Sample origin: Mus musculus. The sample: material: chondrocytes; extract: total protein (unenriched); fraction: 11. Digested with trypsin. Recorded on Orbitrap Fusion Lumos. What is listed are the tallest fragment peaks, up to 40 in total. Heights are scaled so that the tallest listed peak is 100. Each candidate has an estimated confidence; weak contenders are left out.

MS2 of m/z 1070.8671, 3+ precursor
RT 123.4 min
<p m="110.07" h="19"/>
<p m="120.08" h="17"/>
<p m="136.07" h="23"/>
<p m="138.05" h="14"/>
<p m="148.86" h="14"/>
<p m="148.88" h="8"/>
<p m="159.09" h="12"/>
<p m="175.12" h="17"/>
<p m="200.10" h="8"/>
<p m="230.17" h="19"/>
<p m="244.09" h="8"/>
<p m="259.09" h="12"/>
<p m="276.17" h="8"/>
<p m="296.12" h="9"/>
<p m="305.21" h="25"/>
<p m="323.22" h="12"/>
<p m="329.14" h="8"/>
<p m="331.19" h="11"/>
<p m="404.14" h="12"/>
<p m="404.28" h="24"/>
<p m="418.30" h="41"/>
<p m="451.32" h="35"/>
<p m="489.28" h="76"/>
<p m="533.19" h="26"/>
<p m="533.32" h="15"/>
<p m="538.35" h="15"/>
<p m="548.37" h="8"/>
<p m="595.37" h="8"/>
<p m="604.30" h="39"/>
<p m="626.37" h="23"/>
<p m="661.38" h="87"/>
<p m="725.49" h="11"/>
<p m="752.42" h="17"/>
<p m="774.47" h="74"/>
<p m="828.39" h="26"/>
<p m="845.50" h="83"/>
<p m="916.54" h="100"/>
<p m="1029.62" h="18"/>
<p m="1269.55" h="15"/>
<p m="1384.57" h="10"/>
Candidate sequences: {"[+304.2071]-VEQIAAIAQELNELDYYDSHN[+0.9840]VNTR": "almost certain, 98%"}
Theoretical neutral mass: 3209.5801 Da
Bond coverage: 14 of 24
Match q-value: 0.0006
Protein match: Alpha-actinin-4 (Actn4, P57780)
Protein positions: 471-495
Order not shown by the fragments: A8-L14, Y16-D18, S19-H20, V22-N23
Annotation:
| m/z | ion |
|---|---|
| 175.12 | y1 |
| 276.17 | y2 |
| 489.28 | y4 |
| 604.30 | y5 |
| 828.39 | y7 |
| 1269.55 | y10 |
| 1384.57 | y11 |
| 404.28 | b1 |
| 533.32 | b2 |
| 661.38 | b3 |
| 774.47 | b4 |
| 845.50 | b5 |
| 916.54 | b6 |
| 1029.62 | b7 |
| 200.10 | internal-AQ |
| 244.09 | internal-NE |
| 329.14 | internal-AQE |
| 110.07 | Imm-H |
| 136.07 | Imm-Y |
| 305.21 | tag ion |